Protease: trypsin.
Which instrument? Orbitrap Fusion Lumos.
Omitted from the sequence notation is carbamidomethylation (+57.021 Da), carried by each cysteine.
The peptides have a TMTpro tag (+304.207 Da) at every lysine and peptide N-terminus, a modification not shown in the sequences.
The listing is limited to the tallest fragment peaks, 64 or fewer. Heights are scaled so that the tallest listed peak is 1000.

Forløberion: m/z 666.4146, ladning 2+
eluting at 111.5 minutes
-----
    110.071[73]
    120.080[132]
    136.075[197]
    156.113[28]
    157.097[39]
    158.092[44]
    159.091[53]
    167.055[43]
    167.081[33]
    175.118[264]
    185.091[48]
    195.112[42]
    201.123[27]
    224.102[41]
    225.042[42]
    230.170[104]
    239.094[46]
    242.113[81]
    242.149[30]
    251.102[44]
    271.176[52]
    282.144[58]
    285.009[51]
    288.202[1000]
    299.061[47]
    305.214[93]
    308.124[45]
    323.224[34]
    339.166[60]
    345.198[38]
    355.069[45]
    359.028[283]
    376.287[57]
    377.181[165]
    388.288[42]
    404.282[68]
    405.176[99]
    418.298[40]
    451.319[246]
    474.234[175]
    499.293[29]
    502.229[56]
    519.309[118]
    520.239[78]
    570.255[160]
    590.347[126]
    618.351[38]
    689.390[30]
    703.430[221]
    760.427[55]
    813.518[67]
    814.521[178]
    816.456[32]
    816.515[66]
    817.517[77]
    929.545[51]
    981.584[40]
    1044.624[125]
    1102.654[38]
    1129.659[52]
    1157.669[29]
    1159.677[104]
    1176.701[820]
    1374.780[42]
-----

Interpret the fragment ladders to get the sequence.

Given a precursor m/z of 666.4146 and a charge of 2+, the neutral mass equals 1330.815 Da.

y-ion series, C-terminus onward, starting at 19.018 (water plus a proton):
y1 175.118: +156.100 = R
y2 288.202: +113.084 = L/I
y? 813.518: +525.316 = an unassigned stretch
Last y ion to MH+: 518.30 = possibly D + V, after taking off the terminal +304.21 (order not shown)

Stepping through the b ions from the N-terminus, beginning from a proton (1.007):
b1 404.282: +403.275 = V with the terminal +304.21
b2 519.309: +115.027 = D
b3 590.347: +71.038 = A
b4 703.430: +113.083 = L/I
b5 816.515: +113.085 = L/I
b7 1044.624: +228.109 = possibly D + L/I, or E + V, or M + P (order not shown)
MH+ minus water minus the last b ion: 269.19 = possibly L/I + R (order not shown)

Reading, N- to C-terminus: VDALL(228.109 Da)LR (unresolved stretches are given as masses). Leu and Ile weigh the same, so both are written L.

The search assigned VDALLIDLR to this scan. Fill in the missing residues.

ID weighs 228.111, for the gap of 228.109.
The whole peptide comes to 1330.814 Da, against 1330.815 measured.

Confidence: secure
Peak annotations: y1 = 175.118 | y2 = 288.202 | y7 = 813.518 | b1 = 404.282 | b2 = 519.309 | b3 = 590.347 | b4 = 703.430 | b5 = 816.515 | b7 = 1044.624 | y1-NH3 = 158.092 | y2-NH3 = 271.176 | a1 = 376.287 | cleaved tag = 305.214